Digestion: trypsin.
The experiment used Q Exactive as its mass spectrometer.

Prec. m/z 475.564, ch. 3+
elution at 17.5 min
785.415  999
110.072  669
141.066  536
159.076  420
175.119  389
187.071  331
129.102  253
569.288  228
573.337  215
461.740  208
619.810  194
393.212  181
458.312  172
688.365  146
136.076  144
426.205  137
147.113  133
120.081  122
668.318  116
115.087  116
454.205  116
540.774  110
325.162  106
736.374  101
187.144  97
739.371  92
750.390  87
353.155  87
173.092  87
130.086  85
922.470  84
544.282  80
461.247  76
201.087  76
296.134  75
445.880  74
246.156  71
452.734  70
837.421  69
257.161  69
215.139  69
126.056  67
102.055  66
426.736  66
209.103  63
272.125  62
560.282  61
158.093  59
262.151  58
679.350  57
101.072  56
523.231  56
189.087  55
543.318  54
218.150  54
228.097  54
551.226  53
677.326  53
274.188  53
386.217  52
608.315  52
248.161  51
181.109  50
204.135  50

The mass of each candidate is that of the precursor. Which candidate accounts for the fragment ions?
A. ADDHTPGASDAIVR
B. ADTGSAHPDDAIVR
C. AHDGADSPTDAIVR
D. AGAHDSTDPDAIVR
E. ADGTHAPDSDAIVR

Best fit: B
Matched ions (b and y): 7 for A, 14 for B, 7 for C, 7 for D and 8 for E.

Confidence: high
Interpreted peaks:
  785.415 y7
  110.072 immonium H
  159.076 a2
  175.119 y1
  187.071 b2
  569.288 y11++
  573.337 y5
  461.740 y8++
  619.810 y12++
  393.212 y7++
  458.312 y4
  688.365 y6
  668.318 y13-H2O++
  540.774 y10++
  353.155 internal GSAH
  922.470 y8
  296.134 internal SAH
  452.734 y8-H2O++
  257.161 y2-NH3
  209.103 internal AH
  560.282 y11-H2O++
  158.093 y1-NH3
  677.326 y13++
  274.188 y2
  181.109 internal AH-CO